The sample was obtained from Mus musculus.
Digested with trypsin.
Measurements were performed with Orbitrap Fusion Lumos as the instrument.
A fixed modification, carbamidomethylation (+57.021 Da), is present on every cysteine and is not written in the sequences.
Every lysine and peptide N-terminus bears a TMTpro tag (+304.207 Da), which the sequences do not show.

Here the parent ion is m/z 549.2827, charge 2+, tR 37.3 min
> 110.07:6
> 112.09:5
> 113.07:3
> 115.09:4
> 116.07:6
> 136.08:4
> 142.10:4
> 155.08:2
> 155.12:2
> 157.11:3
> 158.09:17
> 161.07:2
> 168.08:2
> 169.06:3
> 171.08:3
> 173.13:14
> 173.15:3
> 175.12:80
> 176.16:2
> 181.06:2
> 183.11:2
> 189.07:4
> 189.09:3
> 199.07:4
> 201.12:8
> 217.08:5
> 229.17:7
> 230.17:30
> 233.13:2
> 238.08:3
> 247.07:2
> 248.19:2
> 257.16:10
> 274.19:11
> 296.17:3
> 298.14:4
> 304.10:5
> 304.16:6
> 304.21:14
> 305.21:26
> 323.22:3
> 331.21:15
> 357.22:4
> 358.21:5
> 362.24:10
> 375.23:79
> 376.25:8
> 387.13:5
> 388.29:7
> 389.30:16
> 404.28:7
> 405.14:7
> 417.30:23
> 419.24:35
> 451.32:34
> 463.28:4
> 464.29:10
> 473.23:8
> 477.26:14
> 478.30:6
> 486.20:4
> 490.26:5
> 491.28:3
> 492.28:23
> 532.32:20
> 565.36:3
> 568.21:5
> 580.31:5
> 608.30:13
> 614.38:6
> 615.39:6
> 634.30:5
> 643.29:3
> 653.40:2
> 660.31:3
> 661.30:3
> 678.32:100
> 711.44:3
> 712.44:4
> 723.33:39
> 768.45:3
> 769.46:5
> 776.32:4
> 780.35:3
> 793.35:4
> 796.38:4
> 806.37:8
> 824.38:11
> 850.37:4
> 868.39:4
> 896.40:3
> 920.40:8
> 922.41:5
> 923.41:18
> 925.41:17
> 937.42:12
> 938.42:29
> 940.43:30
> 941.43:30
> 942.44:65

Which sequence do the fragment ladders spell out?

The precursor's neutral mass is 1096.551 Da, given m/z 549.2827 and charge 2+.

y series | from C-terminus | start H2O + H+ (19.018):
y1 175.12: +156.10 = R
y2 274.19: +99.07 = V
y3 375.23: +101.04 = T
y4 490.26: +115.03 = D
y6 678.32: +188.06 = tentatively G + M, or S + T, order unknown
Interval from the last y ion to the full peptide (MH+): 419.24 = D with the terminal +304.21

For the b series, read from the N-terminus and start from a proton (1.007):
b2 477.26: +476.25 = tentatively D + G, after taking off the terminal +304.21, order unknown
b3 608.30: +131.04 = M
b4 723.33: +115.03 = D
b5 824.38: +101.05 = T
From: last b ion; to: whole peptide (MH+ - H2O); difference: 255.17 = tentatively R + V, order unknown

From b 477.26, y 678.32 and the neutral mass: 57.01 = G

DGMDTVR matches; calculated mass 1096.551 Da.

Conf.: confident
Fragment ions: 175.12 y1+, 274.19 y2+, 375.23 y3+, 490.26 y4+, 678.32 y6+, 477.26 b2+, 608.30 b3+, 723.33 b4+, 824.38 b5+, 157.11 y1-H2O+, 158.09 y1-NH3+, 257.16 y2-NH3+, 357.22 y3-H2O+, 358.21 y3-NH3+, 473.23 y4-NH3+, 660.31 y6-H2O+, 661.30 y6-NH3+, 806.37 b5-H2O+, 580.31 a3+, 796.38 a5+, 304.10 GMD internal, 405.14 GMDT internal, 112.09 immonium R-NH3, 305.21 tag ion